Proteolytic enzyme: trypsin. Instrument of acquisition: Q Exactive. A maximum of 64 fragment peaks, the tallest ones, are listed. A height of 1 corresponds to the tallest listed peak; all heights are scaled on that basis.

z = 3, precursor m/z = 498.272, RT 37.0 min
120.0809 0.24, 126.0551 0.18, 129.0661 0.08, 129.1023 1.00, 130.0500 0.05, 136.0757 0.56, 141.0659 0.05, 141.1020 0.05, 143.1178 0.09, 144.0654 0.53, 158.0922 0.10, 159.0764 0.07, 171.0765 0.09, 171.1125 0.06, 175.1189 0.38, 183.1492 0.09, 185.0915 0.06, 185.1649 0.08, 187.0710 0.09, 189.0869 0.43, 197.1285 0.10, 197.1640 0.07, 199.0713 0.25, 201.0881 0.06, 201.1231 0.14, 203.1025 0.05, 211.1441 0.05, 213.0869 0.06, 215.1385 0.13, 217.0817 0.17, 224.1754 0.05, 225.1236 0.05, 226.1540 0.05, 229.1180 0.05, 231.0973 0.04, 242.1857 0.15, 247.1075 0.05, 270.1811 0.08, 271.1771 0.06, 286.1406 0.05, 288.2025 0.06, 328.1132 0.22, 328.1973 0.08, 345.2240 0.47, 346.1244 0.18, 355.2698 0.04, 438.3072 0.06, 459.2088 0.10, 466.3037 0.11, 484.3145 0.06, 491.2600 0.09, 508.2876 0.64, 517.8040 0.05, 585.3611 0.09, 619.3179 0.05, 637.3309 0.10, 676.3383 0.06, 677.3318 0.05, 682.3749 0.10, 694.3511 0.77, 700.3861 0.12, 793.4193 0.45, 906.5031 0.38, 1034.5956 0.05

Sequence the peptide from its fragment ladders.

The neutral mass of the precursor (m/z 498.272, 3+) is 1491.794 Da.

Start at 19.018 (water plus a proton) and follow the y series from the C-terminus:
y1 175.1189: +156.1011 = R
y2 288.2025: +113.0836 = L/I
y3 345.2240: +57.0215 = G
y4 508.2876: +163.0636 = Y
y5 637.3309: +129.0433 = E
y6 694.3511: +57.0202 = G
y7 793.4193: +99.0682 = V
y8 906.5031: +113.0838 = L/I
y9 1034.5956: +128.0925 = K
Gap between the last y ion and the whole peptide (MH+): 458.21 = residues left unassigned

b series from the N-terminal end, starting value H+ (1.007):
b2 217.0817: +216.0744 = maybe C + L/I, or D + T, or E + S; order not shown
b3 346.1244: +129.0427 = E
b4 459.2088: +113.0844 = L/I
b6 700.3861: +241.1773 = maybe K + L/I; order not shown

From these steps alone: [216.0744 Da]ELKLVGEYGLR. Read L as L or I.

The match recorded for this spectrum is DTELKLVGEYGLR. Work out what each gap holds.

216.0744: DT, 216.075 by calculation
Its calculated mass is 1491.793 Da, and the precursor gives 1491.794.

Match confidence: 99%
Annotated peaks:
m/z 136.0757: Y immonium
m/z 143.1178: internal GL-CO
m/z 158.0922: y1-NH3
m/z 159.0764: internal GE-CO
m/z 171.1125: internal GL
m/z 175.1189: y1
m/z 187.0710: internal GE
m/z 189.0869: a2
m/z 199.0713: b2-H2O
m/z 203.1025: internal TE-CO
m/z 213.0869: internal TE-H2O
m/z 217.0817: b2
m/z 231.0973: internal TE
m/z 242.1857: internal LK
m/z 270.1811: internal LVG
m/z 271.1771: y2-NH3
m/z 286.1406: internal VGE
m/z 288.2025: y2
m/z 328.1132: b3-H2O
m/z 328.1973: y3-NH3
m/z 345.2240: y3
m/z 346.1244: b3
m/z 355.2698: internal LKL
m/z 459.2088: b4
m/z 484.3145: internal ELKL
m/z 491.2600: y4-NH3
m/z 508.2876: y4
m/z 517.8040: y9^2
m/z 619.3179: y5-H2O
m/z 637.3309: y5
m/z 676.3383: y6-H2O
m/z 682.3749: b6-H2O
m/z 694.3511: y6
m/z 700.3861: b6
m/z 793.4193: y7
m/z 906.5031: y8
m/z 1034.5956: y9